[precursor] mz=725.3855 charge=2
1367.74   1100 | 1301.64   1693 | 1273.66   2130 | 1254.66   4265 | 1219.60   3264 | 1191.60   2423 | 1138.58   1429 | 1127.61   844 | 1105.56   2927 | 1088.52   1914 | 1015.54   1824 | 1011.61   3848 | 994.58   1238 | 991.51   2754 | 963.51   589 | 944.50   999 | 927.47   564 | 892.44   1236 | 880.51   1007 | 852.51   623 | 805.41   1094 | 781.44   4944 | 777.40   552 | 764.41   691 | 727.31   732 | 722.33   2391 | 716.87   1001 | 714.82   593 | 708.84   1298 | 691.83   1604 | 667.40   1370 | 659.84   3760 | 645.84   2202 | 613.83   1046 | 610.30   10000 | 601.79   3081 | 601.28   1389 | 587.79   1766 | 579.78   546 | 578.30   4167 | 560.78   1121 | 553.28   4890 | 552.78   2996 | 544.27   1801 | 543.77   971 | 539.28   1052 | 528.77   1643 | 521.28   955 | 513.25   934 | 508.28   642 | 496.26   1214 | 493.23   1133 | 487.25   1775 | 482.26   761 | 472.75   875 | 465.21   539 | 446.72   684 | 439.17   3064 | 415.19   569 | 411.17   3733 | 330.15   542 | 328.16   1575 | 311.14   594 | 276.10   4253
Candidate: GM(ox)AYPRISVNNVL
Posterior probability: 99%
Molecular formula: C63H104N18O19S
Monoisotopic mass: 1448.7446 Da
Explained intensity: 59%
Backbone bonds with an ion: 8 of 12
Precursor neutral mass: 1448.756 Da
Ion assignments:
1367.74   1100 = n/a | 1301.64   1693 = b12-NH3 | 1273.66   2130 = n/a | 1254.66   4265 = b12-CH4SO | 1219.60   3264 = b11 | 1191.60   2423 = a11 | 1138.58   1429 = n/a | 1127.61   844 = n/a | 1105.56   2927 = b10 | 1088.52   1914 = b10-NH3 | 1015.54   1824 = n/a | 1011.61   3848 = y9 | 994.58   1238 = y9-NH3 | 991.51   2754 = b9 | 963.51   589 = a9 | 944.50   999 = n/a | 927.47   564 = n/a | 892.44   1236 = b8 | 880.51   1007 = n/a | 852.51   623 = n/a | 805.41   1094 = b7 | 781.44   4944 = n/a | 777.40   552 = n/a | 764.41   691 = n/a | 727.31   732 = n/a | 722.33   2391 = n/a | 716.87   1001 = p-NH3++ | 714.82   593 = n/a | 708.84   1298 = n/a | 691.83   1604 = n/a | 667.40   1370 = internal PRISVN | 659.84   3760 = b12++ | 645.84   2202 = n/a | 613.83   1046 = n/a | 610.30   10000 = b11++ | 601.79   3081 = b11-NH3++ | 601.28   1389 = n/a | 587.79   1766 = n/a | 579.78   546 = n/a | 578.30   4167 = n/a | 560.78   1121 = n/a | 553.28   4890 = b10++ | 552.78   2996 = n/a | 544.27   1801 = b10-H2O++ | 543.77   971 = n/a | 539.28   1052 = n/a | 528.77   1643 = n/a | 521.28   955 = n/a | 513.25   934 = n/a | 508.28   642 = n/a | 496.26   1214 = b9++ | 493.23   1133 = n/a | 487.25   1775 = b9-H2O++ | 482.26   761 = n/a | 472.75   875 = n/a | 465.21   539 = n/a | 446.72   684 = b8++ | 439.17   3064 = b4 | 415.19   569 = internal SVNN | 411.17   3733 = a4 | 330.15   542 = n/a | 328.16   1575 = internal VNN | 311.14   594 = n/a | 276.10   4253 = b3

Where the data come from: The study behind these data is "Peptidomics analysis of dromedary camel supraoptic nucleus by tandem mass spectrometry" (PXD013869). Biological source: Camelus dromedarius. Experimental condition: run type: fraction series; material: supraoptic nucleus; setting: summer; extract: aqueous 2,5-dihydroxybenzoic acid extract, C18 HPLC fraction. The peptides were analyzed without enzymatic digestion. Acquired on impact HD.